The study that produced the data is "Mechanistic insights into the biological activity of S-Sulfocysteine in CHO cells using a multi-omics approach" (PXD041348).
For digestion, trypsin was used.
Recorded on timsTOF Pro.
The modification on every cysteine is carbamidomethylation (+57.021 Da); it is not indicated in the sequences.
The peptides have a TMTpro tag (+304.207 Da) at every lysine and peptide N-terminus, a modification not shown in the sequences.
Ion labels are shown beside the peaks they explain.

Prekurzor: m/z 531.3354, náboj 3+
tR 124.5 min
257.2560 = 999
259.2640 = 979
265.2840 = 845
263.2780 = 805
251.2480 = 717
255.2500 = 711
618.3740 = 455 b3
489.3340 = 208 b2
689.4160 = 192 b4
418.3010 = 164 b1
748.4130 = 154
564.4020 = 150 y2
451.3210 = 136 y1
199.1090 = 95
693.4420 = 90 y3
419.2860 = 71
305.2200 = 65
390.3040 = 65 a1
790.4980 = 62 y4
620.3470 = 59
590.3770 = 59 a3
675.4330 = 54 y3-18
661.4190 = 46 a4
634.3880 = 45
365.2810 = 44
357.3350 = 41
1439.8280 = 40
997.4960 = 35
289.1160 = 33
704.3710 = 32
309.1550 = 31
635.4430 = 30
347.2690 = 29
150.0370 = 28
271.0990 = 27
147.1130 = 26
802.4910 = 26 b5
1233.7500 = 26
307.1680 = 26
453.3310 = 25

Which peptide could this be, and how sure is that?
1. IAEAIPELK (confidence 99%)

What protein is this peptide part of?
Malate dehydrogenase (H671_4g12240, A0A061I397), residues 330 to 338; the same sequence is also encoded elsewhere (other genes: 2).

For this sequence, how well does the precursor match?
The theoretical value, m/z 531.3353, yields a relative error of +0.1 ppm.

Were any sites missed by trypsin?
There are none.

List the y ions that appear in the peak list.
y1, y2, y3 and y4.